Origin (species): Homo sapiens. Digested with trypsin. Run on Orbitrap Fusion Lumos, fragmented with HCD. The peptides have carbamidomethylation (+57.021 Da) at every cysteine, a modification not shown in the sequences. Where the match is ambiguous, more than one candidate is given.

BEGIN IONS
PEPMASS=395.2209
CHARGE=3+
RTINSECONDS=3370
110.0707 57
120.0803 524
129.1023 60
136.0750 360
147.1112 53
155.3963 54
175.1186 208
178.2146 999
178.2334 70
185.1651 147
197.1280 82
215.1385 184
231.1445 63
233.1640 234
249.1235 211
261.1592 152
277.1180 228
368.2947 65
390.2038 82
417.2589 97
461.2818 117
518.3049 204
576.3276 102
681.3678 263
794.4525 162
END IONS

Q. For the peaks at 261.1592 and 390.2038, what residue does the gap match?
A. Delta = 129.0446; match: glutamate (E) (residue mass 129.0426).

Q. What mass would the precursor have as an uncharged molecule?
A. By the relation M = (m/z − 1.00728) × 3, M is 1182.641 Da.

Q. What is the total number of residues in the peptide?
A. 8 residues long.

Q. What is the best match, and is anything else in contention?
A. LFELYTK[+114.0429]R
Confidence: 99%

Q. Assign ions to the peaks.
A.
120.0803 → immonium F
136.0750 → immonium Y
681.3678 → y4
233.1640 → a2
277.1180 → internal FE
249.1235 → internal FE-CO
175.1186 → y1
518.3049 → y3
794.4525 → y5
261.1592 → b2
417.2589 → y2
390.2038 → b3

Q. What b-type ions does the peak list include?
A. b2 and b3.

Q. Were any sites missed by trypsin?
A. No, none.

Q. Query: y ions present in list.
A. y1, y2, y3, y4 and y5.